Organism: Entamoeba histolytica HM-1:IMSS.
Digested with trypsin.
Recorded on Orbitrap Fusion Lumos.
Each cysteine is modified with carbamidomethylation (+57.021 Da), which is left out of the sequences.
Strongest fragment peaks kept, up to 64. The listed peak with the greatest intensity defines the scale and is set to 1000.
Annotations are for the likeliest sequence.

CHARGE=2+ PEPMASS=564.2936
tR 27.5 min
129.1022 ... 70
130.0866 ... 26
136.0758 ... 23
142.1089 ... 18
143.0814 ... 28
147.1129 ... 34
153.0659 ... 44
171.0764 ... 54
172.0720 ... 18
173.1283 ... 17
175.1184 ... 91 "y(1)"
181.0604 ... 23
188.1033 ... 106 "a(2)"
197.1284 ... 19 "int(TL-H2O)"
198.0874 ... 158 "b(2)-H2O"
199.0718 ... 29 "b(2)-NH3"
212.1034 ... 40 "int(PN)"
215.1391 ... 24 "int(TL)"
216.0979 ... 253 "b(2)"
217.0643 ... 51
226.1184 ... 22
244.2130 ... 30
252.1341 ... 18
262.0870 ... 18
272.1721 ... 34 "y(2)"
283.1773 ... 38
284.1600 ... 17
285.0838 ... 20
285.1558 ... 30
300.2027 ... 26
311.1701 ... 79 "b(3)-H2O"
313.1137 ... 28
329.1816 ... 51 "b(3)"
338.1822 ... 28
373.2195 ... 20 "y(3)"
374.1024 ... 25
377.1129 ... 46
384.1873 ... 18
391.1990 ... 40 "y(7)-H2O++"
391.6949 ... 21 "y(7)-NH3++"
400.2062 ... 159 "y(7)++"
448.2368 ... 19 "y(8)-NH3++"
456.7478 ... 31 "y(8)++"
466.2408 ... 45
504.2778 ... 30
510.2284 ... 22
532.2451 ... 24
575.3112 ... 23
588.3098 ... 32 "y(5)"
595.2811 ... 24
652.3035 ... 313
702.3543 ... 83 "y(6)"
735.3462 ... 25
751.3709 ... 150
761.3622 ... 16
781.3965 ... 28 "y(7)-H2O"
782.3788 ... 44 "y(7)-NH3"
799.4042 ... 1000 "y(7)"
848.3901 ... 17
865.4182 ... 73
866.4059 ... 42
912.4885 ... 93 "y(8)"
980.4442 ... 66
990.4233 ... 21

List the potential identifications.
NTLPNSQTPR
How sure: firm

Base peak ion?
m/z 799.4042 represents y(7), namely the last 7 residues (PNSQTPR), charge 1+.